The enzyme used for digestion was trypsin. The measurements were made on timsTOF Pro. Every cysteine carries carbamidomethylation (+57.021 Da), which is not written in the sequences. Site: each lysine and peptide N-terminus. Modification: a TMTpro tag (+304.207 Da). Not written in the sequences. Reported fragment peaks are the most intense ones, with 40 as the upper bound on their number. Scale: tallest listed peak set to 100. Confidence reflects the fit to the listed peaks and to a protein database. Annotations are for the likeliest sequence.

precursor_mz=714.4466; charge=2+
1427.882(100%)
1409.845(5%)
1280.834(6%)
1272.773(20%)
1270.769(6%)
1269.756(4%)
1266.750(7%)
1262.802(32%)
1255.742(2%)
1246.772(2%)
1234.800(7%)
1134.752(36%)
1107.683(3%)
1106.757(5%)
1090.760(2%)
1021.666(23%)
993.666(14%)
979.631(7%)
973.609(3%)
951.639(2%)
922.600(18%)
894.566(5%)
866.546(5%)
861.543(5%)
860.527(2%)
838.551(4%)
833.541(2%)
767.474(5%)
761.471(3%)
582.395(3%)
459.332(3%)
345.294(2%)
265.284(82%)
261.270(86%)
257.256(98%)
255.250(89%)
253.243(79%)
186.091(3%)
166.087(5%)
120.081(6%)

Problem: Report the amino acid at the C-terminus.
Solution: Phenylalanine [F].

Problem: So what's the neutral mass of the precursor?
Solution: M = (m/z − 1.00728) × 2 = 1426.879 Da.

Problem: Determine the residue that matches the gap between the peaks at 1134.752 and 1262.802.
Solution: Delta = 128.050; match: glutamine (Q) (residue mass 128.059).

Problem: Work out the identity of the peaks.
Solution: 166.087 (y1 +F), 922.600 (b3 +KGQ), 1021.666 (b4 +V), 1134.752 (b5 +I), 1262.802 (b6 +Q), 993.666 (a4), 1106.757 (a5), 1427.882 (precursor), 120.081 (imm(F))

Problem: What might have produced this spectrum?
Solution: KGQVIQF, 95%

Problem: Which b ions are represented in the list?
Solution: b3, b4, b5 and b6.